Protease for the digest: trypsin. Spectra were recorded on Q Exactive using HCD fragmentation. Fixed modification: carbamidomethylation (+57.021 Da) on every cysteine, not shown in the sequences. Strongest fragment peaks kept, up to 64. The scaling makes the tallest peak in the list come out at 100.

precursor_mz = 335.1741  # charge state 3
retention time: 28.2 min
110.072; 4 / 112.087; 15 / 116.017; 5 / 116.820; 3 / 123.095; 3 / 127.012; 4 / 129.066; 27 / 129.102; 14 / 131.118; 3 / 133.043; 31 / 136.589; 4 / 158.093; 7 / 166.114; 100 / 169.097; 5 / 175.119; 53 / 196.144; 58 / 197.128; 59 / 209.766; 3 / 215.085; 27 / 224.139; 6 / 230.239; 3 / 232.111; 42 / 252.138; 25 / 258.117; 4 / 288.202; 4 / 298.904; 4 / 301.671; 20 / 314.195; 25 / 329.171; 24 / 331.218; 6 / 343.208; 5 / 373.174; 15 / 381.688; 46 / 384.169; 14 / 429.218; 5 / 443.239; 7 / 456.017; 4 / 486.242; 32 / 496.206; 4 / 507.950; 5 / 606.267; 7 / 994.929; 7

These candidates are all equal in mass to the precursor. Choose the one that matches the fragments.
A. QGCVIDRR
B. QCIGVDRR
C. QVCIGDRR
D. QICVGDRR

Option D: QICVGDRR.

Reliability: 0.99
Assigned peaks:
* 175.119 = y1 +R
* 331.218 = y2 +R
* 166.114 = y2^2
* 252.138 = y4^2 +GD
* 301.671 = y5^2 +V
* 381.688 = y6^2 +C
* 158.093 = y1-NH3
* 314.195 = y2-NH3
* 429.218 = y3-NH3
* 486.242 = y4-NH3
* 373.174 = y6-NH3^2
* 224.139 = b2-H2O
* 384.169 = b3-H2O
* 329.171 = precursor-H2O^3
* 112.087 = immonium R-NH3
* 133.043 = immonium C(cam)